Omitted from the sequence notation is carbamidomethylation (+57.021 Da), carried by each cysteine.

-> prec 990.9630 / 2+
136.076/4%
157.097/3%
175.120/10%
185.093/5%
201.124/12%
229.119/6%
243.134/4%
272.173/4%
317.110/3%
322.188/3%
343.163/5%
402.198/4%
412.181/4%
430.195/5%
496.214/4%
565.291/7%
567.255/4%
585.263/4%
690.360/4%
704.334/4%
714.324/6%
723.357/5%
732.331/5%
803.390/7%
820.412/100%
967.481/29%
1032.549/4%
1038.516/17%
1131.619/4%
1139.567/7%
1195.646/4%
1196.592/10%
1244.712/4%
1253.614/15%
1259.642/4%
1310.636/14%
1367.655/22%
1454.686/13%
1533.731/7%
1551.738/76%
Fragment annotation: 175.120 -> y1; 322.188 -> y2; 565.291 -> y4; 723.357 -> y6; 820.412 -> y7; 967.481 -> y8; 1038.516 -> y9; 1139.567 -> y10; 1196.592 -> y11; 1253.614 -> y12; 1310.636 -> y13; 1367.655 -> y14; 1454.686 -> y15; 1551.738 -> y16; 229.119 -> b2; 343.163 -> b4; 430.195 -> b5; 803.390 -> y7-NH3; 1533.731 -> y16-H2O; 412.181 -> b5-H2O; 201.124 -> a2; 402.198 -> a5; 157.097 -> internal SP-CO; 185.093 -> internal SP
ID: DIGGSPSGGGGTAFPGTGWFR
Match probability: 99%
Precursor mass error: -0.6 ppm; Matched intensity: 85%; Bond coverage: 16 of 20; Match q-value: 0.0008; Organism: Streptomyces rimosus

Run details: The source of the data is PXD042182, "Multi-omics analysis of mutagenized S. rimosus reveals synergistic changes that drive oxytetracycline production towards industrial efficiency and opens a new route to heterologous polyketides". Sample from Streptomyces rimosus subsp. rimosus. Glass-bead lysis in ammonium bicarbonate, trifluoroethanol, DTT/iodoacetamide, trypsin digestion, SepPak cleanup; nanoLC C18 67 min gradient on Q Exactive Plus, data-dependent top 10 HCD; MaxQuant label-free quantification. Proteolytic enzyme: trypsin. Fragments with a clear isotope pattern were recalculated as singly charged ions.